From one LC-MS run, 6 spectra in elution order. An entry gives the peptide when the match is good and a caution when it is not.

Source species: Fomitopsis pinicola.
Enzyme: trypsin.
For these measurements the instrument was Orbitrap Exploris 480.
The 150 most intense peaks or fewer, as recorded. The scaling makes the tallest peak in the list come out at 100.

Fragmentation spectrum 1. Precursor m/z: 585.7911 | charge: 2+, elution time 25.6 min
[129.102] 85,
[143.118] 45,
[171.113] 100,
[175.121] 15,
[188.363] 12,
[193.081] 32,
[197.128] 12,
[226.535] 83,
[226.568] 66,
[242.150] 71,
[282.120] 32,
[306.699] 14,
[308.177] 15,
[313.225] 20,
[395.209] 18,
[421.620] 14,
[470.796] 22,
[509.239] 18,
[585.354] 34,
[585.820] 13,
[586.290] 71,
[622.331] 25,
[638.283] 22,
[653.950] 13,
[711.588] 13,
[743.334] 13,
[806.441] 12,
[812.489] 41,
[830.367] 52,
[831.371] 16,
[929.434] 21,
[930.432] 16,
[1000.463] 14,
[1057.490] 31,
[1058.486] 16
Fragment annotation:
193.081	y2 +SS
743.334	y8
830.367	y9 +S
929.434	y10 +V
1000.463	y11 +A
1057.490	y12 +G
171.113	b2 +LG
242.150	b3 +A
622.331	b7
143.118	a2
282.120	int SGH
831.371	y9 13C
930.432	y10 13C
1058.486	y12 13C
Proposed sequence: LGAVSGHLGGESS
Assignment confidence: almost certain, 99%
Other contenders: none
Residues the ladder does not order: G6-H7, L8-E11

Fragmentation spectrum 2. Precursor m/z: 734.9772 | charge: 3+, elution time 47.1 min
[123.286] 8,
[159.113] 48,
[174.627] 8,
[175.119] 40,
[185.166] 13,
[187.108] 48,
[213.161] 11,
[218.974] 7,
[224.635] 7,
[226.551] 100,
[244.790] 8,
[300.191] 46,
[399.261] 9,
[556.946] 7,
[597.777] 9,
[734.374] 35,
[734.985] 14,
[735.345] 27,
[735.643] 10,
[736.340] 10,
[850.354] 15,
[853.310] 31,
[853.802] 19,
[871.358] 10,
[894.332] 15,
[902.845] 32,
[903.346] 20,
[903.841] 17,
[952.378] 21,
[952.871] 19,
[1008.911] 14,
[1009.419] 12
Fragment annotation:
175.119	y1 +R
850.354	y8
853.310	y17++
902.845	y18++ +V
952.378	y19++ +V
1008.911	y20++ +L
187.108	b2 +SV
300.191	b3 +L
399.261	b4 +V
894.332	y18-NH3++
159.113	a2
185.166	int VL-CO
213.161	int VL
903.346	y18++ 13C
903.841	y18++ 13C2
1009.419	y20++ 13C
Proposed sequence: SVLVVGSDAGNNAMGANGC[Carbamidomethyl]TDR with a calcium ion in place of two protons (+37.947 Da); the site is not settled
Assignment confidence: about even, 40%
Other contenders: another sequence or form (about even, 60%)

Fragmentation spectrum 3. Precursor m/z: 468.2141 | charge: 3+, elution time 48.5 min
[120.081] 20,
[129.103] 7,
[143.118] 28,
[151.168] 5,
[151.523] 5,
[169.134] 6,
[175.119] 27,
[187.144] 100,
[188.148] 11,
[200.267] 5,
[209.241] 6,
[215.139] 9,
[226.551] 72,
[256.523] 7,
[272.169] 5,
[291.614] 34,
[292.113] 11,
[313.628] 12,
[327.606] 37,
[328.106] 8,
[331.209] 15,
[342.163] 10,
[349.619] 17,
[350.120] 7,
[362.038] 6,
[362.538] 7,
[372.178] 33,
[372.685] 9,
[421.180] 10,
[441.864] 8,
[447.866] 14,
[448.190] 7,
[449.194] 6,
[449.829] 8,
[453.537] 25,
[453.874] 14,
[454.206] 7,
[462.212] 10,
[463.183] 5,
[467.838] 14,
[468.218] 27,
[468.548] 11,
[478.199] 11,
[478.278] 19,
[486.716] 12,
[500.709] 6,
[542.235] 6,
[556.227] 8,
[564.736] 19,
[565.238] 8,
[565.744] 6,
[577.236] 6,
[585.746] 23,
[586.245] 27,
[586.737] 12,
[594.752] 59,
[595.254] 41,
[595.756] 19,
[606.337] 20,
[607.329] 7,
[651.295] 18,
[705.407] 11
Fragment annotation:
175.119	y1 +R
331.209	y3 +GV
478.278	y4 +F
606.337	y5 +Q
705.407	y6 +V
486.716	y8++ +ND[Cation:Ca]
594.752	y10++ +SE
651.295	y11++ +L
215.139	b2 +TL
421.180	y7-NH3++
478.199	y8-NH3++
542.235	y9-H2O++
585.746	y10-H2O++
586.245	y10-NH3++
187.144	a2
462.212	precursor-H2O+++
468.218	precursor+++
120.081	imm F
188.148	a2 13C
468.548	precursor+++ 13C
595.254	y10++ 13C
595.756	y10++ 13C2
Proposed sequence: TLSENDVQFGVR with a calcium ion in place of two protons (+37.947 Da) (unlocalised)
Assignment confidence: highly likely, 90%
Other contenders: none

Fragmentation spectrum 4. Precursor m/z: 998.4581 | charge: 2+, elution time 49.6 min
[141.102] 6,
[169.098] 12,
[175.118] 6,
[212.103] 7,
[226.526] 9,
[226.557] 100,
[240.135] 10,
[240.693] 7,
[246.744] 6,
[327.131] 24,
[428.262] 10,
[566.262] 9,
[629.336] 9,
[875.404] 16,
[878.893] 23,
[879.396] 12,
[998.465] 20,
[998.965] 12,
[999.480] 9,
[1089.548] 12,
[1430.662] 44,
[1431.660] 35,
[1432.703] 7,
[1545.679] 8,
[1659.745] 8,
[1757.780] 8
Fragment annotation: no assignments
Proposed sequence: no peptide assigned

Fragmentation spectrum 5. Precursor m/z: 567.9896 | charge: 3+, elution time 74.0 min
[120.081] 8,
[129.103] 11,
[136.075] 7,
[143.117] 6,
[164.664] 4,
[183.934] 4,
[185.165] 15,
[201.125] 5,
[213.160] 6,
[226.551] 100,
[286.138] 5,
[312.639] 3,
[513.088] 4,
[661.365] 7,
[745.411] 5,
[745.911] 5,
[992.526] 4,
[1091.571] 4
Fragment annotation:
992.526	y8
1091.571	y9 +V
745.411	y13++
213.160	b2 +VI
129.103	y1-H2O
201.125	y2-NH3
185.165	a2
286.138	int AVD
120.081	imm F
745.911	y13++ 13C
Proposed sequence: VIAVDIVQN[Deamidated]RLDFAK
Assignment confidence: less likely, 30%
Other contenders: VIAVDIVQ[Deamidated]NRLDFAK (less likely, 25%); another sequence or form (about even, 45%)
Too few site-determining ions to place the modification firmly.

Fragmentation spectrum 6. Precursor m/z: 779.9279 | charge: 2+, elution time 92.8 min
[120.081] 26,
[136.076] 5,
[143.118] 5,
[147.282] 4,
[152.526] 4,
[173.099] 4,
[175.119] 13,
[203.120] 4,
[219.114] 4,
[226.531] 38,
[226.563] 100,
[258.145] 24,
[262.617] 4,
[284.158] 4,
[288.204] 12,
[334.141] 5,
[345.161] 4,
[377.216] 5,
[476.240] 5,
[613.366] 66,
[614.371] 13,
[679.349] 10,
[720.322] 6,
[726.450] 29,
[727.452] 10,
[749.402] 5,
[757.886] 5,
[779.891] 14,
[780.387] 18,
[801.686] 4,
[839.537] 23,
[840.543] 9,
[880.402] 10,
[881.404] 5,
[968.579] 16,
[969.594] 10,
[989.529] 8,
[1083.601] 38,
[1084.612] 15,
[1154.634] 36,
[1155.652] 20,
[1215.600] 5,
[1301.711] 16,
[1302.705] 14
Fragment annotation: no assignments
Proposed sequence: unidentified